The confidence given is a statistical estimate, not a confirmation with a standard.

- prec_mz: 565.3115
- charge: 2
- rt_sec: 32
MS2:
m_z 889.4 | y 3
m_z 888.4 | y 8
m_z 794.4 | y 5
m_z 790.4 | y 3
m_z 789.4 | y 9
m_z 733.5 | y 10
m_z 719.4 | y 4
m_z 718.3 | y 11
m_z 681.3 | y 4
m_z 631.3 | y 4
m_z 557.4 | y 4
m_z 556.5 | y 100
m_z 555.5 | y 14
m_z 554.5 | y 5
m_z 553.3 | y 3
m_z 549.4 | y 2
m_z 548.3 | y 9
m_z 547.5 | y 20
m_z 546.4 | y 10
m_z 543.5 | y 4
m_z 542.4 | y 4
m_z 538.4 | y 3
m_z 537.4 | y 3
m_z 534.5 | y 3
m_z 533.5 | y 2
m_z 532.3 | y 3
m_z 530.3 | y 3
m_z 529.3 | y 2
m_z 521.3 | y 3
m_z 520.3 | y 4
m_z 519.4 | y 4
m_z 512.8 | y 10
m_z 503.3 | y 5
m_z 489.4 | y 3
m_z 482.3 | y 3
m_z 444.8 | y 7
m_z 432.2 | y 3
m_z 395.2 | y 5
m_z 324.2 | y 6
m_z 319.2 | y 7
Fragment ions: 319.2: y3 +GDK, 432.2: y4 +I, 503.3: y5 +A, 631.3: y6 +Q, 718.3: y7 +S, 789.4: y8 +A, 888.4: y9 +V, 324.2: b3-NH3, 482.3: b5-NH3, 681.3: b7-NH3, 794.4: b8-NH3, 556.5: prec-H2O++, 719.4: y7 13C, 790.4: y8 13C, 889.4: y9 13C
Top candidate: QIVASQAIGDK
How sure: 99%
Elemental formula: C48H84N14O17; Calculated monoisotopic mass: 1128.6139 Da; Backbone bonds with an ion: 7 of 10; Neutral mass: 1128.608 Da

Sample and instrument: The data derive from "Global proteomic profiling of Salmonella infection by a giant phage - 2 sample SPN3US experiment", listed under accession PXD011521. The study profiles the proteome of Salmonella enterica serovar Typhimurium cells infected with the giant phage SPN3US. It compares them with an uninfected culture at 20 minutes post infection. Each sample's gel lane was cut into six slices that were analysed separately. For digestion, trypsin was used. Tandem mass spectra were obtained on LTQ Orbitrap Velos. The fragment scans are low resolution (about ±0.5 m/z).